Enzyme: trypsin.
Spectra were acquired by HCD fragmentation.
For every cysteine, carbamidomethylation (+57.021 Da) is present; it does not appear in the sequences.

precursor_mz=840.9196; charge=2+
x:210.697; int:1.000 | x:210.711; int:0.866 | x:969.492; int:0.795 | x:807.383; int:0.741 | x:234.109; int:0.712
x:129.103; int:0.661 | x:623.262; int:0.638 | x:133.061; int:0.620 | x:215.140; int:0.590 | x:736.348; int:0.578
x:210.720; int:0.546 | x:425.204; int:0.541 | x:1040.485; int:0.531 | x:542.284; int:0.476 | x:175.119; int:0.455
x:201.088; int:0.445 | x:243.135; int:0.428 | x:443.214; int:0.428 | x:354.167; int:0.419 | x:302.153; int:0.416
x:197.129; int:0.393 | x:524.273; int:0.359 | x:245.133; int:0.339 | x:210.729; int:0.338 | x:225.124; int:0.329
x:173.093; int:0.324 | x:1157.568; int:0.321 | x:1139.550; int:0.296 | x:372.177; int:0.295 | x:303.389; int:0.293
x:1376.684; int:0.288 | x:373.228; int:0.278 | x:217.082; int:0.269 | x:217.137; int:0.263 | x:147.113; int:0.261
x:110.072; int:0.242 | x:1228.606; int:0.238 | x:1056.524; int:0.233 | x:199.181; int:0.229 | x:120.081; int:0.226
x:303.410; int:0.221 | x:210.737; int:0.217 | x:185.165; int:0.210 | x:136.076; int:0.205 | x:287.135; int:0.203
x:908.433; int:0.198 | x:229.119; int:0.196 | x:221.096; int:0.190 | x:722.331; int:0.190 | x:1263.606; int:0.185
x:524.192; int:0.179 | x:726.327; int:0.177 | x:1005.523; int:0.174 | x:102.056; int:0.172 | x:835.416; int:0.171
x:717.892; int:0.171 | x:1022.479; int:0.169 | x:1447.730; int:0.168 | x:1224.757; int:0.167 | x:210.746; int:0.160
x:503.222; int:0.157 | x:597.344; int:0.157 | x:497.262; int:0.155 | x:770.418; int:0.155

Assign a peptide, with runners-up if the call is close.
ELEAVVPEHCVIATN
Reliability: 0.99

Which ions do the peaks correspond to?
133.061 (y1), 234.109 (y2), 1040.485 (y9), 1139.550 (y10), 243.135 (b2), 372.177 (b3), 443.214 (b4), 542.284 (b5), 1263.606 (b11), 1376.684 (b12), 1447.730 (b13), 217.082 (y2-NH3), 287.135 (y3-H2O), 1022.479 (y9-H2O), 225.124 (b2-H2O), 354.167 (b3-H2O), 425.204 (b4-H2O), 524.273 (b5-H2O), 102.056 (a1), 215.140 (a2), 524.192 (internal PEHC), 623.262 (internal PEHCV), 736.348 (internal PEHCVI), 110.072 (imm. H)

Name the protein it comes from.
Trifunctional enzyme subunit alpha, mitochondrial (Mtpalpha, Q9V397), residues 473 to 487.